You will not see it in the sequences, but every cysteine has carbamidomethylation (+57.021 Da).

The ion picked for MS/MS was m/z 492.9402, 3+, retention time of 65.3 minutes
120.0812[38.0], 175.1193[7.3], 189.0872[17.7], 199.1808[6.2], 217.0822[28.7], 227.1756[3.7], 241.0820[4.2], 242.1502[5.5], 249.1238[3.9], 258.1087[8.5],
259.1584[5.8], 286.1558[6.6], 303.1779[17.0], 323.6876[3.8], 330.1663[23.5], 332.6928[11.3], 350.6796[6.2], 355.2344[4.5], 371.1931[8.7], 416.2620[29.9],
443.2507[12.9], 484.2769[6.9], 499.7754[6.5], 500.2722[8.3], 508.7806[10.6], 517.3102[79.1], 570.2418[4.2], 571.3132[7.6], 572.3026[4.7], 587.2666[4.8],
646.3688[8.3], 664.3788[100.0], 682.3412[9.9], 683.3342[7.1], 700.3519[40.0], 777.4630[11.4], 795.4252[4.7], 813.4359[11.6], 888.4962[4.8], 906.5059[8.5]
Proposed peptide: SELIQELFTLQR (confident)
Modified residues: none; Formula: C66H109N17O21; Precursor error: +0.3 ppm; Matched intensity: 91%; Bond coverage: 10 of 11
Interpreted peaks: {"y5": 664.3788, "y4": 517.3102, "b6": 700.3519, "immonium F": 120.0812, "y3": 416.2620, "b2": 217.0822, "b3": 330.1663, "a2": 189.0872, "y2": 303.1779, "b4": 443.2507, "b7": 813.4359, "y6": 777.4630, "y5(2+)": 332.6928, "y8-18(2+)": 508.7806, "b6-18": 682.3412, "int IQE": 371.1931, "y7": 906.5059, "int QE": 258.1087, "y5-18": 646.3688, "b5": 571.3132, "y1": 175.1193, "int ELIQ": 484.2769, "int LI-28": 199.1808, "y4(2+)": 259.1584, "int IQ": 242.1502, "y7-18": 888.4962, "b7-18": 795.4252, "int LIQ": 355.2344, "int FT": 249.1238, "y5-18(2+)": 323.6876, "int LI": 227.1756}

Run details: Sample from Homo sapiens. Digest: trypsin. Fragmentation technique: HCD.